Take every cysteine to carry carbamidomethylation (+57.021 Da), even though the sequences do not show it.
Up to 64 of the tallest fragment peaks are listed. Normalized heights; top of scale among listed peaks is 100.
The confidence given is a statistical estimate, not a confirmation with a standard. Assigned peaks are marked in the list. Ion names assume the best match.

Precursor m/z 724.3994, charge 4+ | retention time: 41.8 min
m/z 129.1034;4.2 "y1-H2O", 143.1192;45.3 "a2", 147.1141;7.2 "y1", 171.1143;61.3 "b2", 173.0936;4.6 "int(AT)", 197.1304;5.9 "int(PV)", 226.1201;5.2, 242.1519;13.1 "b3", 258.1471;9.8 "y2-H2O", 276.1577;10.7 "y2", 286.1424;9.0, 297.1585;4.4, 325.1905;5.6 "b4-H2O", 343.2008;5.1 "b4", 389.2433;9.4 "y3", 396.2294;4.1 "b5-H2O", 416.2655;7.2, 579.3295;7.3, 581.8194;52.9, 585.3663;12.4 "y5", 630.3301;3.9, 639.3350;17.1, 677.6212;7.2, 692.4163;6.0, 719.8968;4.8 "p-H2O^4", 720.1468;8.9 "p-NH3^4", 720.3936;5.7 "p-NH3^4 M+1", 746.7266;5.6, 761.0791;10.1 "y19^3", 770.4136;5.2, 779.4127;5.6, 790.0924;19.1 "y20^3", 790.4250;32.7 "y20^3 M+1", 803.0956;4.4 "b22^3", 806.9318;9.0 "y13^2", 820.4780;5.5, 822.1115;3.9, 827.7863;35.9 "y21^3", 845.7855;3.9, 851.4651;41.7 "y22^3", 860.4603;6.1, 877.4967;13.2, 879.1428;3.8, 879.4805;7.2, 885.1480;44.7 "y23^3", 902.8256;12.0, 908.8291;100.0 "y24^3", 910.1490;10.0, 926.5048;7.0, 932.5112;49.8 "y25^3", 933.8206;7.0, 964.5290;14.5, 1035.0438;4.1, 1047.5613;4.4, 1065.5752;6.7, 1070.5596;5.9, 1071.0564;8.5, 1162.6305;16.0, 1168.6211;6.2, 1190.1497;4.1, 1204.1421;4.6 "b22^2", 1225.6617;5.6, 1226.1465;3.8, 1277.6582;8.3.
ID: VAATALSGRELNVNIYRHTNEPVIEK (prob. 99%)
PTMs: none; Calculated mass: 2893.5410 Da; Mass error: +9.5 ppm; Explained intensity: 65%; Source protein: 5-hydroxytryptamine receptor 2C (HTR2C, P28335); Residues: 401-426; Taxon: Homo sapiens; Order not shown by the fragments: G8-V13, N14-E21

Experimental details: The analysed material came from Homo sapiens. Enzymatic digestion was performed using trypsin. Peptide fragmentation: HCD.